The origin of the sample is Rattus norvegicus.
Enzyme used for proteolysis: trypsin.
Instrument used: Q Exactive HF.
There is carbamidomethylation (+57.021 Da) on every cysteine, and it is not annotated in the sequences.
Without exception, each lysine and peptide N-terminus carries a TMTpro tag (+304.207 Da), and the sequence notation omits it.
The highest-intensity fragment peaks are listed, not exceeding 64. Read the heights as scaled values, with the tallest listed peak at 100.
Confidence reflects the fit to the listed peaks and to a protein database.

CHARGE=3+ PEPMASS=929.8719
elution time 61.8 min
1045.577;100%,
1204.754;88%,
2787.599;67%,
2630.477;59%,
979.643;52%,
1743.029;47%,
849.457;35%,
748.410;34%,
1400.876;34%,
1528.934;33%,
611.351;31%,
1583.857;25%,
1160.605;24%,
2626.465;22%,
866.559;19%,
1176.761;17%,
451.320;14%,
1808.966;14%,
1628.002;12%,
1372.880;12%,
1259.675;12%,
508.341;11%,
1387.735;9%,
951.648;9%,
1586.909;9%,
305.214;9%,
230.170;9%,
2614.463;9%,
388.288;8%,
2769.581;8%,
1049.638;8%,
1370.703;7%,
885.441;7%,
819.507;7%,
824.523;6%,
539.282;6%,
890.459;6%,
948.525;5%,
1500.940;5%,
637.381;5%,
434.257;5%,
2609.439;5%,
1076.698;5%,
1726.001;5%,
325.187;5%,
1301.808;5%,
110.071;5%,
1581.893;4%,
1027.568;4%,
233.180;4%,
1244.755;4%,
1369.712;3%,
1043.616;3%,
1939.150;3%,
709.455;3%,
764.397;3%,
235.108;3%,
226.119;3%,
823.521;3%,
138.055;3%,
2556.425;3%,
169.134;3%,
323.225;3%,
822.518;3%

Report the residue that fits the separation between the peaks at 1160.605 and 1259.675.
Spacing 99.070 -> valine (V), residue mass 99.068.

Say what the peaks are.
110.071 = imm H, 226.119 = internal-PQ, 305.214 = whole tag, 325.187 = internal-QPV, 434.257 = b1, 451.320 = y1, 539.282 = internal-PVQVD, 611.351 = y2, 748.410 = y3, 849.457 = y4, 866.559 = b2, 948.525 = y5, 951.648 = a3, 979.643 = b3, 1027.568 = y6-H2O, 1045.577 = y6, 1076.698 = b4, 1160.605 = y7, 1176.761 = a5, 1204.754 = b5, 1259.675 = y8, 1301.808 = b6, 1369.712 = y9-H2O, 1370.703 = y9-NH3, 1372.880 = a7, 1387.735 = y9, 1400.876 = b7, 1500.940 = a8, 1528.934 = b8, 1583.857 = y11, 1628.002 = b9, 1726.001 = b10-NH3, 1743.029 = b10, 1808.966 = y13, 1939.150 = b12, 2787.599 = precursor

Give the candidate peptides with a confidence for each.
{"EKLPQPVQVDPVTHCK": "99%"}

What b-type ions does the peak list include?
b1, b2, b3, b4, b5, b6, b7, b8, b9, b10 and b12.

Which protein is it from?
Integrin beta-1 (Itgb1, P49134), residues 678 to 693.